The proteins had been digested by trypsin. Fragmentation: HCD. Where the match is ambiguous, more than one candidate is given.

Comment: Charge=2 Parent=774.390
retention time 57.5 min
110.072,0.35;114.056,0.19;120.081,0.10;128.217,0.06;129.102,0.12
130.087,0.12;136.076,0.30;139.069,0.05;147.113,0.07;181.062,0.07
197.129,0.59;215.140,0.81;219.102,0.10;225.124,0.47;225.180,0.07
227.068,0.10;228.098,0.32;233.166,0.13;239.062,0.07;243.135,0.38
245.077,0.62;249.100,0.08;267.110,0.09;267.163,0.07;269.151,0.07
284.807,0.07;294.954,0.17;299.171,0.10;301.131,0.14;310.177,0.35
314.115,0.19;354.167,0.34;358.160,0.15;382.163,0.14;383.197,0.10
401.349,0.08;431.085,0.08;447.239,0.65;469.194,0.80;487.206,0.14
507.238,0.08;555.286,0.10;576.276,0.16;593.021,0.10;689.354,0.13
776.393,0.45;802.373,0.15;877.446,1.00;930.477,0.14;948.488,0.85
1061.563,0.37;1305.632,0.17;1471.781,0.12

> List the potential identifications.
ELEN(deam)LATSLEHYK [90%]

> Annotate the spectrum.
877.446 is y7; 948.488 is y8; 215.140 is a2; 469.194 is b4-H2O; 447.239 is y3; 245.077 is internal EN(deam); 225.124 is b2-H2O; 776.393 is y6; 243.135 is b2; 1061.563 is y9; 110.072 is immonium H; 310.177 is y2; 354.167 is b3-H2O; 136.076 is immonium Y; 1305.632 is y11; 576.276 is y4; 358.160 is internal LEN(deam); 487.206 is b4; 301.131 is internal HY; 930.477 is y8-H2O; 689.354 is y5; 129.102 is y1-H2O; 130.087 is y1-NH3; 227.068 is internal EN(deam)-H2O; 267.110 is internal EH; 249.100 is internal EH-H2O; 147.113 is y1

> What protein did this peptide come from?
KIF-binding protein (KIFBP, Q96EK5), residues 565 to 577.